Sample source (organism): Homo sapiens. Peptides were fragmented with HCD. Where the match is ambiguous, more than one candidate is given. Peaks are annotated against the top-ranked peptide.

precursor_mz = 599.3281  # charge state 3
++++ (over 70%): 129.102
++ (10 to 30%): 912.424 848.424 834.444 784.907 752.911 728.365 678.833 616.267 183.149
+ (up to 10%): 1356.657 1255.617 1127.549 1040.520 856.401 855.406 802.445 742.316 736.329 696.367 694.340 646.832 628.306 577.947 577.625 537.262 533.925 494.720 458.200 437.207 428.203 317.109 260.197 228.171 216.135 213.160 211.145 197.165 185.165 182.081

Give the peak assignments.
182.081 = y1 | 211.145 = b2-NH3 | 228.171 = b2 | 428.203 = y7++ | 628.306 = y12++ | 646.832 = y13-CH4SO++ | 678.833 = y13++ | 696.367 = y14-CH4SO++ | 728.365 = y14++ | 742.316 = y6 | 752.911 = y15-CH4SO++ | 784.907 = y15++ | 802.445 = y16-CH4SO++ | 834.444 = y16++ | 848.424 = y8-CH4SO | 855.406 = y7 | 912.424 = y8 | 1040.520 = y9 | 1127.549 = y10 | 1255.617 = y12 | 1356.657 = y13

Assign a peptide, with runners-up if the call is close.
1) KVIVTGASKGIGREM[Oxidation]AY, 0.99